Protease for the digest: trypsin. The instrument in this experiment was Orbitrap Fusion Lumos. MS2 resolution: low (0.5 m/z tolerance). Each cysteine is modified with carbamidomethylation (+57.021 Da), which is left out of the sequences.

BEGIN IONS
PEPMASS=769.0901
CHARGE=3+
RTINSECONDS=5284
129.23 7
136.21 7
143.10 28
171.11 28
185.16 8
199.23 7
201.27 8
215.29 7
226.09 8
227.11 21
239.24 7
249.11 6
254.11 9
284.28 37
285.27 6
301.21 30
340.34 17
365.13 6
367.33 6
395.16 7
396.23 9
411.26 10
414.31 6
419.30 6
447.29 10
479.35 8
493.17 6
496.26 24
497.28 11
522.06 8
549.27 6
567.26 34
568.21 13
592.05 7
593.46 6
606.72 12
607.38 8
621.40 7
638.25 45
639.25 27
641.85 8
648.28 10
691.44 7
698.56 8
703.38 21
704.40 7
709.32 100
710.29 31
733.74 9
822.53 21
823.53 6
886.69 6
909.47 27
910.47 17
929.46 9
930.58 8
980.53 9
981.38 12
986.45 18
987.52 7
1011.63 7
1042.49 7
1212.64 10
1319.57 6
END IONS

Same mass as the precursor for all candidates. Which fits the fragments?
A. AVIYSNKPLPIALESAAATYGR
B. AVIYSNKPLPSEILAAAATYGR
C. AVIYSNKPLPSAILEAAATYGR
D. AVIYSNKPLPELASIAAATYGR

AVIYSNKPLPELASIAAATYGR (D).

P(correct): 99%
Explained peaks:
* 395.16 = y3
* 496.26 = y4
* 567.26 = y5
* 638.25 = y6
* 709.32 = y7
* 822.53 = y8
* 909.47 = y9
* 980.53 = y10
* 1319.57 = y13
* 886.69 = y17++
* 1011.63 = y19++
* 171.11 = b2
* 447.29 = b4
* 648.28 = b6
* 986.45 = b9
* 1212.64 = b11
* 606.72 = b11++
* 549.27 = y5-H2O
* 691.44 = y7-H2O
* 143.10 = a2
* 419.30 = a4
* 284.28 = b3 or y5++
* 568.21 = y5 isotope
* 710.29 = y7 isotope
* 823.53 = y8 isotope
* 910.47 = y9 isotope
* 987.52 = b9 isotope